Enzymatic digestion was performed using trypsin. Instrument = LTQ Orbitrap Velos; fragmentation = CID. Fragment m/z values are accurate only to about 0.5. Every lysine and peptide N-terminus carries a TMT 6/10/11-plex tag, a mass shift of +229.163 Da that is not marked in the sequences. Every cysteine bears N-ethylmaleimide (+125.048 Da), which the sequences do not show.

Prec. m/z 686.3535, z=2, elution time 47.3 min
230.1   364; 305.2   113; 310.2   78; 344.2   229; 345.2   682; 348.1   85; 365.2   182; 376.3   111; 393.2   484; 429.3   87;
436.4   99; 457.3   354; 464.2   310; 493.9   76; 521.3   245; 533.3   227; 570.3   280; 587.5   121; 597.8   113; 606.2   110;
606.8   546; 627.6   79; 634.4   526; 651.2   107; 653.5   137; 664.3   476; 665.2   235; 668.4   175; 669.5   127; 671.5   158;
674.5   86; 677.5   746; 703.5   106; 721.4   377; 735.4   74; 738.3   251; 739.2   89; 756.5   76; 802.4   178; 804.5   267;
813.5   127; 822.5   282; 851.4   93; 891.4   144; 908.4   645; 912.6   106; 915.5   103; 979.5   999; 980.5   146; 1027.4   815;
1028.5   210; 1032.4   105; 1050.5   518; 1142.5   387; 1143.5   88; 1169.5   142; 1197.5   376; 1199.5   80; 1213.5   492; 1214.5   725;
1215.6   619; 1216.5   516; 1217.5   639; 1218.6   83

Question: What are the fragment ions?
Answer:
y2-NH3 305.2
a1 365.2
b1 393.2
a2 436.4
b2 464.2
b3 521.3
b4 634.4
y4 651.2
prec-H2O++ 677.5
b5 721.4
y5 738.3
y5 13C 739.2
b6-H2O 804.5
b6 822.5
y6 851.4
y7-NH3 891.4
y7 908.4
y8 979.5
y8 13C 980.5
b7-H2O 1032.4
b7 1050.5
b8 1197.5

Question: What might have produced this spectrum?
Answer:
- YAGLSTCFR: confident